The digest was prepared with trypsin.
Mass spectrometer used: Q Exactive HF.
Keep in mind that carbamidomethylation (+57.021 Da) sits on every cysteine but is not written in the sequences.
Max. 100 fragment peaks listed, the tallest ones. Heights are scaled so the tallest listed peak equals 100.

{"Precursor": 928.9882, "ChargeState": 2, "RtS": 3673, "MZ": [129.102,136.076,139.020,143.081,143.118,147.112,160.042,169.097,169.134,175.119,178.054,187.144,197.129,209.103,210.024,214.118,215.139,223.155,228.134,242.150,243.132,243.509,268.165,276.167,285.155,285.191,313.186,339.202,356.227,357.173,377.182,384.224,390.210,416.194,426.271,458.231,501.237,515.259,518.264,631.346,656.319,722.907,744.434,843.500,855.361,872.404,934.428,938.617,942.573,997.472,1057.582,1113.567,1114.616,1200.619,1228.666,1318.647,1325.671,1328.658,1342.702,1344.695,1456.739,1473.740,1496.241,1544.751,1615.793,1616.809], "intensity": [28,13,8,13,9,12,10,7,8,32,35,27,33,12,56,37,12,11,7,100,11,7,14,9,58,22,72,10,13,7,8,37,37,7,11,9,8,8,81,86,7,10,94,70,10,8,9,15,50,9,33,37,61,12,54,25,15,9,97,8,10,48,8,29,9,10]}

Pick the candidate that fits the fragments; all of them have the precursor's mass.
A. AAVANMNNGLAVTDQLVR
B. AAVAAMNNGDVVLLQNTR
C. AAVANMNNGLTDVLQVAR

Answer: B

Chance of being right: 99%
What each peak is: b2 143.081; y1 175.119; b3 242.150; y2 276.167; a4 285.191; b4 313.186; a5 356.227; b5 384.224; y3 390.210; y4-NH3 501.237; b6 515.259; y4 518.264; y5 631.346; y6 744.434; y7 843.500; y8 942.573; y9 1057.582; y10 1114.616; y11 1228.666; y12-NH3 1325.671; y12 1342.702; y13-NH3 1456.739; y13 1473.740; y15 1615.793; y15 iso1 1616.809